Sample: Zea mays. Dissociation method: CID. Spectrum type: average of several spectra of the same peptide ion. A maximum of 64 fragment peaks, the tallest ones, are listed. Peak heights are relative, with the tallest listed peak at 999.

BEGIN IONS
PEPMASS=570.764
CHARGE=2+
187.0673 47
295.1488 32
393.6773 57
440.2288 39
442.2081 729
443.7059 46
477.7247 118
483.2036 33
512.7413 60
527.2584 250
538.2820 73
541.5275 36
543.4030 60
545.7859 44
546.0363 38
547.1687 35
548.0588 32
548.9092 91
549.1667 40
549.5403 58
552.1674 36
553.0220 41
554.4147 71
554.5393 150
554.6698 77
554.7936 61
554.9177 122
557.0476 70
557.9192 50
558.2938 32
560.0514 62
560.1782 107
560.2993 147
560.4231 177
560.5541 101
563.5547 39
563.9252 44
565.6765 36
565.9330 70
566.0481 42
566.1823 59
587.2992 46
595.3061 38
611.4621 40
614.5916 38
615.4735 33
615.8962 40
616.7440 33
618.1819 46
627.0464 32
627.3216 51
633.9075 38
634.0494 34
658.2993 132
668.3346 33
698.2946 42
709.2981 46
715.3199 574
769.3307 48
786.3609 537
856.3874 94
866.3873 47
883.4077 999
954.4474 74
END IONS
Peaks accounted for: 440.2288 (y3 +QHR); 527.2584 (y4 +S); 658.2993 (y5 +M); 715.3199 (y6 +G); 786.3609 (y7 +A); 393.6773 (y7++); 883.4077 (y8 +P); 442.2081 (y8++); 954.4474 (y9 +A); 477.7247 (y9++); 187.0673 (b2 +DA); 483.2036 (b6); 295.1488 (y2-NH3); 698.2946 (y6-NH3); 769.3307 (y7-NH3); 866.3873 (y8-NH3)
Candidates, best first:
1) DAAPAGMSQHR | very strong, 99%
Molecular formula: C45H73N17O16S; Explained intensity: 57%